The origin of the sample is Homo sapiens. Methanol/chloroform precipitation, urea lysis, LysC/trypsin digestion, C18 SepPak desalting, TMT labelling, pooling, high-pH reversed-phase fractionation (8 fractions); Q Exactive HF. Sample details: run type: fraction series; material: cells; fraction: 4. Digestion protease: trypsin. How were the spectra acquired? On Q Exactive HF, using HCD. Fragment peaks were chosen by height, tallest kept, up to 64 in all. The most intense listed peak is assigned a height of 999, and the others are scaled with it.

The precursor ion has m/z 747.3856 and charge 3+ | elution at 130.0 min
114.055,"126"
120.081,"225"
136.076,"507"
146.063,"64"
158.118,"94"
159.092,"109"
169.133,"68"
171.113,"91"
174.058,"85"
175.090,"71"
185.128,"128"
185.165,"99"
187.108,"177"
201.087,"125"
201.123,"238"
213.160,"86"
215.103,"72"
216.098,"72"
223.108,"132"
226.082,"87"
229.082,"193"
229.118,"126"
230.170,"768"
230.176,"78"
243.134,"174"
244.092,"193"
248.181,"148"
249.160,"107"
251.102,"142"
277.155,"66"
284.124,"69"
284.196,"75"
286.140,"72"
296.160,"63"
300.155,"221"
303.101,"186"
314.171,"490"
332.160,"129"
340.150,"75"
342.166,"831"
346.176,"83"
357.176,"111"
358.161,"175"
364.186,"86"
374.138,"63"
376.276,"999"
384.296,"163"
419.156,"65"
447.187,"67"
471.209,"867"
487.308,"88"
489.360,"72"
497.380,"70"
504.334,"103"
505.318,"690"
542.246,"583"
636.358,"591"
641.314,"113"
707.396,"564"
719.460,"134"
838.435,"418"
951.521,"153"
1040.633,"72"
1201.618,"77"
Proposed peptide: (+42.01)-ADLEAVLADVSYLMAMEK(+229.16)
Assignment confidence: 0.99
Other contenders: none in contention
Modifications: acetylation on the N-terminus and a TMT 6/10/11-plex tag on K18 | Elemental formula: C96[13C]4H163N20[15N]O32S2 | Precursor mass error: +1.4 ppm | Share of listed intensity explained: 80% | Bonds covered: 13 of 17 | Measured neutral mass: 2239.135 Da
Peak assignments: y1 +K(+229.16) = 376.276 | y2 +E = 505.318 | y3 +M = 636.358 | y4 +A = 707.396 | y5 +M = 838.435 | y6 +L = 951.521 | y8 +SY = 1201.618 | b1 +(+42.01)-A = 114.055 | b2 +D = 229.082 | b3 +L = 342.166 | b4 +E = 471.209 | b5 +A = 542.246 | b6 +V = 641.314 | y2-H2O = 487.308 | a2 = 201.087 | a3 = 314.171 | internal AV = 171.113 | internal LA = 185.128 | internal VL-CO = 185.165 | internal VS = 187.108 | internal DL-CO = 201.123 | internal VL = 213.160 | internal DV = 215.103 | internal SY-CO = 223.108 | internal DL = 229.118 | internal LE = 243.134 | internal YL-CO = 249.160 | internal SY = 251.102 | internal YL = 277.155 | internal AVL = 284.196 | internal ADV = 286.140 | internal EAV = 300.155 | internal DLE-H2O = 340.150 | internal SYL-H2O = 346.176 | internal DLE = 358.161 | internal SYL = 364.186 | imm Y = 136.076 | whole tag = 230.170